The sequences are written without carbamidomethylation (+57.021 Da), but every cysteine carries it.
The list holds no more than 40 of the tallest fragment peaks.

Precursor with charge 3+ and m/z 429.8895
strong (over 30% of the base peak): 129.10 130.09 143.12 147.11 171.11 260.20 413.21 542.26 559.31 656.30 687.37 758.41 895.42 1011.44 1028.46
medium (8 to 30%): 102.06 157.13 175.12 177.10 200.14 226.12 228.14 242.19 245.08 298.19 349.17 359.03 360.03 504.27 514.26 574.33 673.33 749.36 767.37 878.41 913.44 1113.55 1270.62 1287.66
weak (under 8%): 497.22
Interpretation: [Formyl]-LRDENKEDIK
Match confidence: 90%
Close rivals: n/a
Modifications: formylation on the N-terminus
Chemical formula: C53H90N16O21
Precursor mass error: +0.0 ppm
Matched intensity: 60%
Backbone bonds with an ion: 8 of 9
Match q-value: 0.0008
Protein: Biotin carboxylase (SMACR_09567, A0A8S8ZG96)
Organism: Sordaria macrospora
Measured neutral mass: 1286.647 Da
Residues the ladder does not order: L1-R2
Assigned peaks: 102.06 -> imm(E), 129.10 -> y1-H2O, 130.09 -> y1-NH3, 147.11 -> y1, 242.19 -> y2-H2O, 245.08 -> internal DE, 260.20 -> y2, 298.19 -> b2, 413.21 -> b3, 504.27 -> y4, 514.26 -> a4, 542.26 -> b4, 656.30 -> b5, 767.37 -> b6-NH3, 895.42 -> b7-H2O, 913.44 -> b7, 1011.44 -> b8-NH3, 1028.46 -> b8, 1287.66 -> precursor

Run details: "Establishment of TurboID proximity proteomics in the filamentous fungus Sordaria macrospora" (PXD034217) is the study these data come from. This sample is of Sordaria macrospora origin. Sample conditions: material: mycelium; medium: Sordaria Westergaard's medium with 50 nM biotin and 40 mg/L arginine; time: 4 days growth; treatment: biotin boost 10 µM, 30 min; extract: biotin affinity purification (Strep-Tactin). The peptides result from digestion with trypsin. Acquisition instrument: Q Exactive HF. Charge deconvolution was applied to those fragments whose charge was readable.